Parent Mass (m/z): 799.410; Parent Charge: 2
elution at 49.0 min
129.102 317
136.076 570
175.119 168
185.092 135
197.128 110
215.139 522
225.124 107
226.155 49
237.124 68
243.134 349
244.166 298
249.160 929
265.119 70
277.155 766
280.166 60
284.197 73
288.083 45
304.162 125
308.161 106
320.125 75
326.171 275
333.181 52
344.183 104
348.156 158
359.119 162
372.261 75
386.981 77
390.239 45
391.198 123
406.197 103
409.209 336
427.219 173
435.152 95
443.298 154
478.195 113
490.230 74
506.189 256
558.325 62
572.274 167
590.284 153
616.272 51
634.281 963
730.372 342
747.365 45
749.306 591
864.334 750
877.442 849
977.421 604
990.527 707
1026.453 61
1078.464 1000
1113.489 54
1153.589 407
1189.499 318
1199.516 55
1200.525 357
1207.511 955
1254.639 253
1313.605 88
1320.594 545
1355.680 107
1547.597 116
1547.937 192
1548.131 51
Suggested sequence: ELTTYIFGDDAKPK
Probability correct: 0.99
Modified residues: none | Explained intensity: 36% | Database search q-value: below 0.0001 | Protein match: Dipeptidase (TPHV1_60001, A0A0B7GWY2) | Position in protein: 170-183 | Measured neutral mass: 1596.805 Da | Stretches of unproven order: E1-L2, G8-D9, P13-K14
Explained peaks: y1-H2O 129.102 | Y immonium 136.076 | a2 215.139 | b2-H2O 225.124 | y2-H2O 226.155 | b2 243.134 | y2 244.166 | int. GDD 288.083 | int. FGD 320.125 | b3-H2O 326.171 | b3 344.183 | int. GDDA 359.119 | y3 372.261 | b4-H2O 427.219 | int. FGDD 435.152 | y4 443.298 | y5 558.325 | b5-H2O 590.284 | y7 730.372 | y8 877.442 | y9 990.527 | y10 1153.589 | y11 1254.639 | y12 1355.680
Looks chimeric with: LYIETLDDGSGEER [z=2] - y1 175.119 | b2 277.155 | y2 304.162 | b3 390.239 | y6 634.281 | y7 749.306 | y8 864.334 | y9 977.421 | y10 1078.464 | y11 1207.511 | y12 1320.594

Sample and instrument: Comparative genomics of bovine digital dermatitis treponemes, human treponemes and a bovine gastrointestinal treponeme, supported by shotgun proteomics of the sequenced strains grown in routine culture. Proteomes were used to confirm expression of genes unique to bovine strains, such as the phosphate utilisation cluster and the mannuronic acid sugar pathway. Recorded for this sample: organism: Treponema phagedenis; material: cell pellet. The peptides result from digestion with trypsin. Acquisition was done on Q Exactive.